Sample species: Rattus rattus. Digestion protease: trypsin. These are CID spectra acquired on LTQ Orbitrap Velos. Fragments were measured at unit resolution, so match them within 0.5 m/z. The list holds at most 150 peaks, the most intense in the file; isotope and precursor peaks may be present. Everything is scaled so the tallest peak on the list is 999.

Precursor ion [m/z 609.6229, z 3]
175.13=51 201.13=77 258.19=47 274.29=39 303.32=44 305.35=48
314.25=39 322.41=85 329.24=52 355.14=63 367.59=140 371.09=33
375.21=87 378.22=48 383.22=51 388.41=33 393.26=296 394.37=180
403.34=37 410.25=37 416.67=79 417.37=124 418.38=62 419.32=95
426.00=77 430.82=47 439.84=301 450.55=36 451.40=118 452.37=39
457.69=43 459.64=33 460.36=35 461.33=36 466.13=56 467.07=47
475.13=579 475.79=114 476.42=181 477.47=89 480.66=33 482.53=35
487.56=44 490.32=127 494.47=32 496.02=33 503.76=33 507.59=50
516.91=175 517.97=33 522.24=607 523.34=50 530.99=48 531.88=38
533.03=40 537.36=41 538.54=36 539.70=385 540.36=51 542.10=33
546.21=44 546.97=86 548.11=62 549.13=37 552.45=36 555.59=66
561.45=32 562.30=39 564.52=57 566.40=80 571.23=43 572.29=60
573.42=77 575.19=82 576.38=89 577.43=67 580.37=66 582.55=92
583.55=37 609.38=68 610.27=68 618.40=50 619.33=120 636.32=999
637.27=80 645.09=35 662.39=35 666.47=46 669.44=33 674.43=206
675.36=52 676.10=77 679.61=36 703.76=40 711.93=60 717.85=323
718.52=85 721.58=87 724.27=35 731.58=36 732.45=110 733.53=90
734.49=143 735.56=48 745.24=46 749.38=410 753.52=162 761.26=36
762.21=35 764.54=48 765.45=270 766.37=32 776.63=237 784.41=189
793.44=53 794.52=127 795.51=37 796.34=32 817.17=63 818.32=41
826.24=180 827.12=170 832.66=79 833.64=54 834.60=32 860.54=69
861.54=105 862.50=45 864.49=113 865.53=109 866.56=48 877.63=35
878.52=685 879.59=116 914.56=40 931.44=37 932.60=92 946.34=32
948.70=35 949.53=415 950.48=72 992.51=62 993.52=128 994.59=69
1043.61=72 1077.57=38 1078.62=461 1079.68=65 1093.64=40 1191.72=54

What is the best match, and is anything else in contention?
[iTRAQ8plex]-NADC[Carbamidomethyl]LAELNEAM[Oxidation]R
ID confidence: good, 90%

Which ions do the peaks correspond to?
175.13 [y1], 375.21 [y6 2+ or y3-H2O], 393.26 [y3], 419.32 [b1], 439.84 [y7 2+], 475.13 [y8 2+ or b6 2+], 490.32 [b2], 522.24 [y4], 523.34 [y4 M+1], 539.70 [b7 2+], 619.33 [y5-NH3], 636.32 [y5], 637.27 [y5 M+1], 717.85 [b10 2+], 732.45 [y6-NH3], 749.38 [y6], 753.52 [b11 2+], 765.45 [b4], 766.37 [b4 M+1], 861.54 [b5-NH3 or y7-NH3], 878.52 [y7 or b5], 949.53 [y8 or b6], 1078.62 [b7], 1079.68 [b7 M+1], 1191.72 [b8]

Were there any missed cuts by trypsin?
Missed sites: 0.

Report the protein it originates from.
Interferon regulatory factor 2 binding protein 1 (Irf2bp1, D4AAZ8, Rattus norvegicus), residues 204 to 216.

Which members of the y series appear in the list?
y1, y3, y4, y5, y6 and y7.